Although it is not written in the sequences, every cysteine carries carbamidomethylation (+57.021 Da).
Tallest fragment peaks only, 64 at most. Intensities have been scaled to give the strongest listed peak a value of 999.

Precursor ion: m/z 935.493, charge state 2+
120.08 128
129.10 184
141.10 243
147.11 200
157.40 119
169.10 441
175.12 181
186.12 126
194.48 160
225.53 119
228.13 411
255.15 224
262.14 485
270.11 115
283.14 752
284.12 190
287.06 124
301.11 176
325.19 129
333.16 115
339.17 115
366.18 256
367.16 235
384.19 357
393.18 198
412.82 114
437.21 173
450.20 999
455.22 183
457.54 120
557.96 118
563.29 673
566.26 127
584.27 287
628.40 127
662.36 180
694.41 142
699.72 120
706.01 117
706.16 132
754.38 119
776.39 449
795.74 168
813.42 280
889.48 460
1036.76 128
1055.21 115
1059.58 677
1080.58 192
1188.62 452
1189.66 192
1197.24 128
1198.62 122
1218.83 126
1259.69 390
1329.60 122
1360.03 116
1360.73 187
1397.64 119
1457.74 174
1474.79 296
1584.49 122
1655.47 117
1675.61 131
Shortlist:
  [+43.0058]-ALPANTAEGLLNVIGMDK (confidence 99%)
Formula: C80H136N22O27S
Calculated monoisotopic mass: 1868.9666 Da
Matched intensity: 57%
Source protein: Adenosine deaminase (ADA, P00813)
Precursor neutral mass: 1868.971 Da
Fragment matches: {"129.10": "y1-H2O", "141.10": "int PA-CO", "147.11": "y1", "169.10": "int PA", "228.13": "b2", "262.14": "y2", "283.14": "int PAN", "325.19": "b3", "384.19": "int PANT", "393.18": "y3", "450.20": "y4", "455.22": "int PANTA", "563.29": "y5", "584.27": "int PANTAE", "662.36": "y6", "776.39": "y7", "813.42": "y16-NH3^2", "889.48": "y8", "1059.58": "y10", "1188.62": "y11", "1360.73": "y13", "1457.74": "y14-NH3"}

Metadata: Material from Homo sapiens was analysed. Recorded for this sample: clinical group: histologically normal; time: adult; material: monocytes; extract: basic reversed-phase peptide fractionation; method: basic reversed-phase fractionation, LTQ Orbitrap Elite; fraction: 03. Fragmentation by HCD.